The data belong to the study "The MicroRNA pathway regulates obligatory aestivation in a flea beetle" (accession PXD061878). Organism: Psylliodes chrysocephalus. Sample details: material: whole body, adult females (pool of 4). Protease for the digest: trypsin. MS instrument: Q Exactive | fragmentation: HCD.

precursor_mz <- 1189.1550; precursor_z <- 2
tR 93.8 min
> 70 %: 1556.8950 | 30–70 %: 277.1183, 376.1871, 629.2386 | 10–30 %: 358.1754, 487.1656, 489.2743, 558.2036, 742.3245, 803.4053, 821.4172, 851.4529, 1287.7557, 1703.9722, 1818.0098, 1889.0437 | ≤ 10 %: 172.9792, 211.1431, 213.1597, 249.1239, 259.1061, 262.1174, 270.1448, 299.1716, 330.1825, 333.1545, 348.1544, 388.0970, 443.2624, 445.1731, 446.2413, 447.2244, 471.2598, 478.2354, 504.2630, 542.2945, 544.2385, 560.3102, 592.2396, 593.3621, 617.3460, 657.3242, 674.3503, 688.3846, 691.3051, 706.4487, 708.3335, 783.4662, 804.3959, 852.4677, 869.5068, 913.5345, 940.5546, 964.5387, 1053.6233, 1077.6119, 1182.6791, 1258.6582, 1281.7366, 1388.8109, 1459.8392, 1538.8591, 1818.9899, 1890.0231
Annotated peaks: 504.2630: y4 | 617.3460: y5 | 688.3846: y6 | 851.4529: y7 | 964.5387: y8 | 1077.6119: y9 | 1287.7557: y11 | 1388.8109: y12 | 1459.8392: y13 | 1556.8950: y14 | 1703.9722: y15 | 852.4677: y15++ | 1818.0098: y16 | 1889.0437: y17 | 277.1183: b2 | 376.1871: b3 | 489.2743: b4 | 560.3102: b5 | 674.3503: b6 | 821.4172: b7 | 1538.8591: y14-H2O | 259.1061: b2-H2O | 358.1754: b3-H2O | 471.2598: b4-H2O | 542.2945: b5-H2O | 657.3242: b6-NH3 | 803.4053: b7-H2O | 804.3959: b7-NH3 | 249.1239: a2 | 211.1431: internal-PL | 213.1597: internal-VI | 262.1174: internal-NF | 270.1448: internal-PAT | 299.1716: internal-IAN | 333.1545: internal-ANF | 446.2413: internal-IANF | 593.3621: internal-PATPLL
ID: EFVIANFPATPLLLYALEVEK - high
From protein: ATP-citrate synthase (PSYICH_LOCUS3022, A0A9P0CK62)
Species: Psylliodes chrysocephalus
Neutral mass: 2376.295 Da
Residues the ladder does not order: E1-F2, P11-L12, E18-K21